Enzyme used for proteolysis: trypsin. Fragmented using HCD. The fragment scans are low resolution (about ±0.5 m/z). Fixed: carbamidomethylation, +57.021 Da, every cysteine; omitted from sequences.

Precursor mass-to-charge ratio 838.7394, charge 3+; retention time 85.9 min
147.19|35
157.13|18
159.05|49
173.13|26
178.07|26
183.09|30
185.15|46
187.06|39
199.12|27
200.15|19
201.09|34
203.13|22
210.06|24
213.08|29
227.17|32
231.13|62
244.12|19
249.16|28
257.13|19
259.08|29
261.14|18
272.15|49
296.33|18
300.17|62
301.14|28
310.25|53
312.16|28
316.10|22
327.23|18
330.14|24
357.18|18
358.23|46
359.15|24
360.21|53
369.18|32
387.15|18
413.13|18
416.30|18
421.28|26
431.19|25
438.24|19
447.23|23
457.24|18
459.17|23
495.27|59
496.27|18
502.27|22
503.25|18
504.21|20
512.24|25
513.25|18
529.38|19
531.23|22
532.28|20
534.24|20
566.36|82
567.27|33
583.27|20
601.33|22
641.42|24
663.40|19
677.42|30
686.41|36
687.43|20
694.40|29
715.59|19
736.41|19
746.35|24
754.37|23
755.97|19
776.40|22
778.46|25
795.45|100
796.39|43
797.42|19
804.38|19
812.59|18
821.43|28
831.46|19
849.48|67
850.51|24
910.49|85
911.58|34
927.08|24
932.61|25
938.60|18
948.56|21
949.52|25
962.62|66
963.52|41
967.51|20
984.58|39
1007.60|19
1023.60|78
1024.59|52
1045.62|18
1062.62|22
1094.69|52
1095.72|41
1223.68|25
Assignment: IWEGEAYLVTEEALDTQAGQYK
Confidence: 99%
PTMs: none
Monoisotopic mass: 2513.1962 Da
Precursor error: +0.1 ppm
Share of listed intensity explained: 43%
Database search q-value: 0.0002
Order taken from the database: I1-W2, E3-A6, V9-E11
Ion assignments: 147.19: y1; 159.05: imm(W); 300.17: b2; 310.25: y2; 421.28: y3-NH3; 438.24: y3; 495.27: y4; 496.27: y4 M+1; 566.36: y5; 567.27: y5 M+1; 686.41: b6; 687.43: b6 M+1; 694.40: y6; 746.35: b13++; 778.46: y7-NH3; 795.45: y7; 796.39: y7 M+1; 821.43: a7; 831.46: b7-H2O; 849.48: b7; 850.51: b7 M+1; 910.49: y8; 911.58: y8 M+1; 962.62: b8; 963.52: b8 M+1; 1023.60: y9; 1024.59: y9 M+1; 1094.69: y10; 1095.72: y10 M+1; 1223.68: y11